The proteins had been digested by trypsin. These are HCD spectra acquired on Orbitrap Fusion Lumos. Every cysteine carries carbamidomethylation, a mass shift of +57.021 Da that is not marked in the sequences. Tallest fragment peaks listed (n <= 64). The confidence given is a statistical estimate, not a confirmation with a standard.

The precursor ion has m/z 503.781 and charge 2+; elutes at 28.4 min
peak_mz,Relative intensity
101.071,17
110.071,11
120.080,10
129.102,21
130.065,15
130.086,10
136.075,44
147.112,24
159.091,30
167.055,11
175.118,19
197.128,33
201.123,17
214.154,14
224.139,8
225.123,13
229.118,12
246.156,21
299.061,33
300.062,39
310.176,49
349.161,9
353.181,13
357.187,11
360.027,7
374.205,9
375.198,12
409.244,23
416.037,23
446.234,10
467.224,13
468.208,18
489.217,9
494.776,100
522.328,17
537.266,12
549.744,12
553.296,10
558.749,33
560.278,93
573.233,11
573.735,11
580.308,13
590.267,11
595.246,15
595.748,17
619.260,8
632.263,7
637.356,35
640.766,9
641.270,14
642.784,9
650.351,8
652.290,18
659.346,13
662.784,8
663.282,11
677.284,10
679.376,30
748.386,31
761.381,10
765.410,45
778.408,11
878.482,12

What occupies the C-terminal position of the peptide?
Lysine (K).

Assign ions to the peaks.
147.112 y1 +K; 310.176 y2 +Y; 409.244 y3 +V; 522.328 y4 +I; 637.356 y5 +D; 765.410 y6 +Q; 129.102 y1-H2O; 130.086 y1-NH3; 748.386 y6-NH3; 374.205 y6-H2O++; 224.139 b2-H2O; 225.123 b2-NH3; 353.181 b3-NH3; 467.224 b4-H2O; 468.208 b4-NH3; 580.308 b5-H2O; 679.376 b6-H2O; 101.071 a1; 214.154 a2; 494.776 p-H2O++; 201.123 internal-DI-CO; 229.118 internal-DI; 136.075 Imm-Y

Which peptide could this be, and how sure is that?
QLQDIVYK - confident, 99%